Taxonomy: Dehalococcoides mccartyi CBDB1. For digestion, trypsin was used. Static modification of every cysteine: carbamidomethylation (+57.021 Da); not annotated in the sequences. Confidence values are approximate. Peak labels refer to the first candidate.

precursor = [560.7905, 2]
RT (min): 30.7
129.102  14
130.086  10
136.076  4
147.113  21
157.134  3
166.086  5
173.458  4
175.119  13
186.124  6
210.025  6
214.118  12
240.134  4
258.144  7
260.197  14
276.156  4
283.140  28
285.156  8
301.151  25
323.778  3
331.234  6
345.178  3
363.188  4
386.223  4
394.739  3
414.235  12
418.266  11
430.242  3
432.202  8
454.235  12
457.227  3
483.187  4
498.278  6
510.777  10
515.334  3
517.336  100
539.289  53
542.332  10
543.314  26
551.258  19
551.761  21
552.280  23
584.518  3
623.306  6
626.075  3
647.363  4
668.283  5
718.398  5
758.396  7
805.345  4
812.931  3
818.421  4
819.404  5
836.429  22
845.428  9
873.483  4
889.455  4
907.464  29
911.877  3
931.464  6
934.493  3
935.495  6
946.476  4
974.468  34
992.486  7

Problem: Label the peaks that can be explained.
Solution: [(147.113, "y1"), (276.156, "y2"), (363.188, "y3"), (623.306, "y5"), (836.429, "y7"), (907.464, "y8"), (454.235, "y8++"), (510.777, "y9++"), (214.118, "b2"), (285.156, "b3"), (498.278, "b5"), (758.396, "b7"), (845.428, "b8"), (974.468, "b9"), (129.102, "y1-H2O"), (130.086, "y1-NH3"), (258.144, "y2-H2O"), (345.178, "y3-H2O"), (818.421, "y7-H2O"), (819.404, "y7-NH3"), (889.455, "y8-H2O"), (186.124, "a2"), (946.476, "a9"), (552.280, "parent-NH3++"), (136.076, "immonium Y")]

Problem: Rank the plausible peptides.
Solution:
1. [Carbamyl]-GLAGRPYSEK (confidence 0.85)
2. anything else (confidence 0.15)